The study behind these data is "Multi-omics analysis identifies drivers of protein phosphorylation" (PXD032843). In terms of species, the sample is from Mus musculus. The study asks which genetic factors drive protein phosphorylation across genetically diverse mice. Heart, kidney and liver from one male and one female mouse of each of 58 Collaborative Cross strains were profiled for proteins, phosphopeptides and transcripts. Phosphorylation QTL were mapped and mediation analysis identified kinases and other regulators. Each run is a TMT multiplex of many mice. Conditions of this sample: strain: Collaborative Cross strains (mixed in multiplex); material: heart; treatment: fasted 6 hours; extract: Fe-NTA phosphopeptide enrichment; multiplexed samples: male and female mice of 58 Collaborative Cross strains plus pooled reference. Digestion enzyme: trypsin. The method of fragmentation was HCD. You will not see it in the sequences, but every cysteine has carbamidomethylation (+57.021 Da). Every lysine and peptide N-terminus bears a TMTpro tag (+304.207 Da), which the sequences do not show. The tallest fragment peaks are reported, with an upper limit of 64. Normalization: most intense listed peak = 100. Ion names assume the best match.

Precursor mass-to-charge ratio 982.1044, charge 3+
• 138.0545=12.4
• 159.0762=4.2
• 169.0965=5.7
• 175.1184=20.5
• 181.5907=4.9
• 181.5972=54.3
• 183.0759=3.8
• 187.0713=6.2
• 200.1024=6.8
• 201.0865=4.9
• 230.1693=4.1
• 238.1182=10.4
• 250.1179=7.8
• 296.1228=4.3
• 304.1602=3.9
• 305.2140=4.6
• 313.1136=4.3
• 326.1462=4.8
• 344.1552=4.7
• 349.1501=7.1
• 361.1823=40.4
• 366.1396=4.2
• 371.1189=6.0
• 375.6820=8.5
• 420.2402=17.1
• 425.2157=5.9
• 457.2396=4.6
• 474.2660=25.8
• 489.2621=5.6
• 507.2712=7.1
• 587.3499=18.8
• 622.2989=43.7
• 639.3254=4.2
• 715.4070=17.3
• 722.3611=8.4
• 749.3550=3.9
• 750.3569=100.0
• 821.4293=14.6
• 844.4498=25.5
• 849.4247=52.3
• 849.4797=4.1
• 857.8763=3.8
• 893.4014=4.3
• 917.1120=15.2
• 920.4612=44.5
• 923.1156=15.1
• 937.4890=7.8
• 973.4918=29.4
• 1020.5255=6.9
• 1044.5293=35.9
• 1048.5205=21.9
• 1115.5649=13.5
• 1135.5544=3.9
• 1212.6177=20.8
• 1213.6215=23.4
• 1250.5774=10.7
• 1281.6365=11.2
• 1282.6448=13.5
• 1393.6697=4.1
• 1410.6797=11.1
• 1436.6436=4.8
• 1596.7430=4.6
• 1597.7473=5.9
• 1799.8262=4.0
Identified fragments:
175.1184	y1 +R
304.1602	y2 +E
361.1823	y3 +G
474.2660	y4 +L
587.3499	y5 +L
715.4070	y6 +Q
844.4498	y7 +E
973.4918	y8 +E
1044.5293	y9 +A
1115.5649	y10 +A
1212.6177	y11 +P
420.2402	b1 +D
507.2712	b2 +S
622.2989	b3 +D
750.3569	b4 +Q
849.4247	b5 +V
920.4612	b6 +A
1048.5205	b7 +Q
1135.5544	b8 +S
1250.5774	b9 +D
1436.6436	b11 +GE
344.1552	y3-NH3
457.2396	y4-NH3
1281.6365	y12-H3PO4
1410.6797	y13-H3PO4
1596.7430	y15-H3PO4
489.2621	b2-H2O
722.3611	a4
821.4293	a5
1020.5255	a7
159.0762	internal GE-CO
169.0965	internal PA
183.0759	internal AE-H2O
187.0713	internal GE
200.1024	internal AQ
201.0865	internal AE
305.2140	cleaved tag
1213.6215	y11 M+1
1282.6448	y12-H3PO4 M+1
1597.7473	y15-H3PO4 M+1
Match: DSDQVAQSDGEES[+79.9663]PAAEEQLLGER - very high, 99%
Modified residues: phosphorylation on S13
Monoisotopic mass: 2943.2943 Da
Precursor error: -1.0 ppm
Share of listed intensity explained: 78%
Bond coverage: 21 of 23
Protein match: Protein transport protein Sec31A (Sec31a, Q3UPL0)
Organism: Mus musculus
Stretches of unproven order: G10-E11, E12-S13